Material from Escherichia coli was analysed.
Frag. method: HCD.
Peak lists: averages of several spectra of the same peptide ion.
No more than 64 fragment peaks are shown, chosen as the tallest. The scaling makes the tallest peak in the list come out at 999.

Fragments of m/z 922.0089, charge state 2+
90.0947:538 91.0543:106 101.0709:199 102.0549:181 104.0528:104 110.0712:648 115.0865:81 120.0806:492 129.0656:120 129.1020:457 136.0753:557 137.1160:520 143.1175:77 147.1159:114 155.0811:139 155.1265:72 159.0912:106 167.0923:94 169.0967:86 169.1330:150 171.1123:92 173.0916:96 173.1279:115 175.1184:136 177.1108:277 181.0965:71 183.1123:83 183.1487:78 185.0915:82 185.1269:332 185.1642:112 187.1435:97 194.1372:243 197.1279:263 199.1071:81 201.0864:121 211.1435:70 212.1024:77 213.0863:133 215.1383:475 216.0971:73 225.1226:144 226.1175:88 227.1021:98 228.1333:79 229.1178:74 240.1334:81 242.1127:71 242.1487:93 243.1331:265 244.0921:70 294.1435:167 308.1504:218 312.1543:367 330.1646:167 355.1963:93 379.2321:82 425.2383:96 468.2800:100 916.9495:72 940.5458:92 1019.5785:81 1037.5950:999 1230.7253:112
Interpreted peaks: 102.05 [a1] | 104.05 [M immonium] | 215.14 [a2] | 225.12 [b2-H2O] | 243.13 [b2] | 312.15 [b3-H2O] | 330.16 [b3] | 425.24 [b4-H2O]
Hits:
  EISLM(+57.02)KPGSLLINASR(+57.02) (prob. 50%)
  EISLMK(+57.02)PGSLLINASR(+57.02) (prob. 10%)
  anything else (prob. 40%)
The doubt is over which residue is modified.